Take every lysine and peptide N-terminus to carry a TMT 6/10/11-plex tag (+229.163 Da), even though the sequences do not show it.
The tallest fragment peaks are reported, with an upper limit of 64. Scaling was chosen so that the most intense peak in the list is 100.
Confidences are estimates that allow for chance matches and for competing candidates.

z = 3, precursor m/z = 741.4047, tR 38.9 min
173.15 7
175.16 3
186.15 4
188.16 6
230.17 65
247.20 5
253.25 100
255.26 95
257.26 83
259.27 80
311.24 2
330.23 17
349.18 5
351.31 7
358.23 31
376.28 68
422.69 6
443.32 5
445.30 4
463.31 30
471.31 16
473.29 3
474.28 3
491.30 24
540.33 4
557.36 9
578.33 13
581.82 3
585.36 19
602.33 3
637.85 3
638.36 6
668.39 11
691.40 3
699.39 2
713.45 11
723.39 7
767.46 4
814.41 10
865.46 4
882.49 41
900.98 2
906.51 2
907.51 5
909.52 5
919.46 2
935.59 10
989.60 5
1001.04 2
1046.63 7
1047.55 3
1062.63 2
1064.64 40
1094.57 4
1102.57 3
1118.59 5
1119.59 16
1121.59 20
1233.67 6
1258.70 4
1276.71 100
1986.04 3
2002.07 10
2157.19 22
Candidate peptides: {"QLNM[Oxidation]VDPDEKDSK": "confident, 99%"}
Modified residues: oxidation on M4; Chemical formula: C86[13C]12H163N20[15N]3O32S; Calculated mass: 2221.1869 Da; Matched intensity: 47%; Backbone bonds with an ion: 9 of 12; Observed mass: 2221.192 Da; Residues the ladder does not order: M4-D6, P7-D8
What each peak is:
- 376.28: y1
- 463.31: y2
- 578.33: y3
- 935.59: y4
- 1064.64: y5
- 1276.71: y7
- 358.23: b1
- 471.31: b2
- 585.36: b3
- 445.30: y2-H2O
- 1046.63: y5-H2O
- 581.82: y6-NH3²⁺
- 1258.70: y7-H2O
- 668.39: b4-CH4SO
- 767.46: b5-CH4SO
- 882.49: b6-CH4SO
- 1094.57: b8-CH4SO
- 330.23: a1
- 443.32: a2
- 557.36: a3
- 602.33: internal DEK
- 699.39: internal PDEK
- 814.41: internal PDEKD
- 230.17: whole tag

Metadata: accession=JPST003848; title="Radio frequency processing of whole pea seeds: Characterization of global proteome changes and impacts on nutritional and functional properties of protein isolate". The sample is from Lathyrus oleraceus subsp. oleraceus. Digestion protease: trypsin. The instrument used was Q Exactive.